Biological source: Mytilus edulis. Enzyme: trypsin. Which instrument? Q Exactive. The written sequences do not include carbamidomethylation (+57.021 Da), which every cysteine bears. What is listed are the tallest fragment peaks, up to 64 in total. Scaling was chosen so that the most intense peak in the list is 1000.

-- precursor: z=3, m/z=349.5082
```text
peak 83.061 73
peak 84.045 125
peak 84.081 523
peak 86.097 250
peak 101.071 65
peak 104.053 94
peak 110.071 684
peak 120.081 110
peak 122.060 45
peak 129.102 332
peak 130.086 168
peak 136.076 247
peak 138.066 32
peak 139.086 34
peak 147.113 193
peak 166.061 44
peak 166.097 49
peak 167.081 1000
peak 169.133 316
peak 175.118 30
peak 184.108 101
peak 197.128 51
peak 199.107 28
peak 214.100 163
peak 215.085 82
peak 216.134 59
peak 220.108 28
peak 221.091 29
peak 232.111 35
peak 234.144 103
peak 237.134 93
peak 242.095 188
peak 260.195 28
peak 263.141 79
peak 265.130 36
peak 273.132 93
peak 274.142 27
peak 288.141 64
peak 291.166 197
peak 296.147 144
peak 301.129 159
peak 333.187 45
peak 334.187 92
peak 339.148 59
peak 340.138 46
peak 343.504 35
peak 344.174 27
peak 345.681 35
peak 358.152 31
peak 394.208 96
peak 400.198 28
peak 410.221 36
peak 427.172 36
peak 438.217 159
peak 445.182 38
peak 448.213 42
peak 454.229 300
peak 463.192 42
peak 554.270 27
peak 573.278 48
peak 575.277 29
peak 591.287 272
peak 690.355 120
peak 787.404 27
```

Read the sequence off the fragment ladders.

The precursor appears at m/z 349.5082 with charge 3+; its neutral mass is 1045.503 Da.

y ladder, read from the C-terminal end, beginning with water plus a proton (19.018):
y1 147.113: +128.095 = K
y2 234.144: +87.031 = S
y3 291.166: +57.022 = G
y4 454.229: +163.063 = Y
y5 591.287: +137.058 = H
y6 690.355: +99.068 = V
y7 787.404: +97.049 = P
Intact peptide (MH+) less the final y ion: 259.11 = a mass that would fit C(+57.02) + V, or M + Q

Result: <259.11>PVHYGSK, incomplete where a mass is shown.

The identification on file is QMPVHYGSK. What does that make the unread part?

QM weighs 259.099, for the gap of 259.11.
The whole peptide comes to 1045.502 Da, against 1045.503 measured.

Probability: 0.99
Interpreted peaks:
- 84.045: imm(Q-NH3)
- 84.081: imm(K-NH3)
- 101.071: a1
- 104.053: imm(M)
- 110.071: imm(H)
- 129.102: y1-H2O
- 130.086: y1-NH3
- 136.076: imm(Y)
- 147.113: y1
- 169.133: int. PV-CO
- 197.128: int. PV
- 216.134: y2-H2O
- 221.091: int. YG
- 232.111: a2
- 234.144: y2
- 237.134: int. VH
- 242.095: b2-H2O
- 263.141: y7³⁺
- 273.132: int. HY-CO
- 274.142: y3-NH3
- 288.141: b5-H2O²⁺
- 291.166: y3
- 296.147: y5²⁺
- 301.129: int. HY
- 334.187: int. PVH
- 339.148: b3-H2O
- 343.504: precursor-H2O³⁺
- 345.681: y6²⁺
- 358.152: int. HYG
- 394.208: y7²⁺
- 400.198: int. VHY
- 438.217: b4-H2O
- 445.182: int. HYGS
- 454.229: y4
- 554.270: int. PVHYG
- 573.278: y5-H2O
- 575.277: b5-H2O
- 591.287: y5
- 690.355: y6
- 787.404: y7